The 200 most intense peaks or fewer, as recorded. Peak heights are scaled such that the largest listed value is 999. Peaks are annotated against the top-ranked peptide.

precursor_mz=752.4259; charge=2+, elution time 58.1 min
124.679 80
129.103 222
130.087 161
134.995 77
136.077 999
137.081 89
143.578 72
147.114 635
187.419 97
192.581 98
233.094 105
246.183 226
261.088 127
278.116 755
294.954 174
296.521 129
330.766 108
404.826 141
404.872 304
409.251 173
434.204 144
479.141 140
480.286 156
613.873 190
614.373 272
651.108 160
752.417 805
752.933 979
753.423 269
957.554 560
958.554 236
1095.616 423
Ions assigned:
- 147.114: y1 +K
- 246.183: y2 +V
- 409.251: y3 +Y
- 480.286: y4 +A
- 957.554: y8
- 613.873: y11²⁺ +VGI
- 278.116: b2 +YN
- 434.204: b4 +VG
- 1095.616: b10
- 129.103: y1-H2O
- 130.087: y1-NH3
- 261.088: b2-NH3
- 136.077: imm. Y
- 137.081: imm. Y 13C
- 614.373: y11²⁺ 13C
- 958.554: y8 13C
Proposed peptide: YNVGIHNLLAYVK
Posterior probability: 99%
Modified residues: none; Molecular formula: C71H110N18O18; Precursor mass error: +8.4 ppm; Species: Homo sapiens; Observed mass: 1502.837 Da; Order not shown by the fragments: Y1-N2, V3-G4, H6-L9

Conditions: Source organism: Homo sapiens. Peptides were generated by digestion with trypsin. Ion dissociation was performed by HCD.